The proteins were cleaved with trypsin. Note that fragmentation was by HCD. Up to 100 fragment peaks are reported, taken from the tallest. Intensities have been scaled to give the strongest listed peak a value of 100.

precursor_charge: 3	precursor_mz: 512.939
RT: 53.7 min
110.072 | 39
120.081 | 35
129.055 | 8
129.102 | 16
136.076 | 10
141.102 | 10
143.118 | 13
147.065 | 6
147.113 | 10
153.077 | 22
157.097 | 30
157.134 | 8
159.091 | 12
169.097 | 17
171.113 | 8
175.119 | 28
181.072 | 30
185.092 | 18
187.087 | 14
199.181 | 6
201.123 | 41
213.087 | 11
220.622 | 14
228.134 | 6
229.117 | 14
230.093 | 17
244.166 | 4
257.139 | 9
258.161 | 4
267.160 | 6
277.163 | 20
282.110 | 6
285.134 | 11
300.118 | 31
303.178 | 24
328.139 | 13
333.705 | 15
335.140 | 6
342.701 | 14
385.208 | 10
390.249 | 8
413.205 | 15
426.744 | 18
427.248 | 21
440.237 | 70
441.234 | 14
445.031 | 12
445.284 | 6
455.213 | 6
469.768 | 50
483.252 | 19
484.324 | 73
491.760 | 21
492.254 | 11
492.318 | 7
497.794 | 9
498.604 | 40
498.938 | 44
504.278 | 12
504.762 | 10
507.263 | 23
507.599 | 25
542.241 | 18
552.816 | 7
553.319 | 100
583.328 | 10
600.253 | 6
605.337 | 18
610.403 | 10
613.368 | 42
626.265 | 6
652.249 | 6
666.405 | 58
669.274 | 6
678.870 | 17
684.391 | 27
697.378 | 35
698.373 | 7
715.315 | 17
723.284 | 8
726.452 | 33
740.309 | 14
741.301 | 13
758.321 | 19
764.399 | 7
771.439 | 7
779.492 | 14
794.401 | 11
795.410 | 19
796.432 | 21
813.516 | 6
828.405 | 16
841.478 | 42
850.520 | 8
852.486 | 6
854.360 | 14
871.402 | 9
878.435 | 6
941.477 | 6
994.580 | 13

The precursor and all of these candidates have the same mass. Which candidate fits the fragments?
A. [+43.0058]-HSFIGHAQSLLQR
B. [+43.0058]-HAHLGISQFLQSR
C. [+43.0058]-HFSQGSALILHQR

The peptide is [+43.0058]-HFSQGSALILHQR (C). Matched b and y ions: 4 for A, 3 for B and 20 for C.

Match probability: 99%
Peak labels: 110.07 is Imm-H, 120.08 is Imm-F, 153.08 is a1, 175.12 is y1, 181.07 is b1, 220.62 is y3^2, 277.16 is y4^2, 303.18 is y2, 328.14 is b2, 333.71 is y5^2, 335.14 is b6-H2O^2, 390.25 is y6^2, 440.24 is y3, 497.79 is y9^2, 507.26 is precursor-NH3^3, 507.60 is precursor-NH3^3 iso1, 552.82 is y10-H2O^2, 553.32 is y4, 600.25 is b5, 605.34 is y11^2, 666.41 is y5, 669.27 is b6-H2O, 678.87 is y12^2, 740.31 is b7-H2O, 741.30 is b7-NH3, 758.32 is b7, 779.49 is y6, 850.52 is y7, 871.40 is b8, 994.58 is y9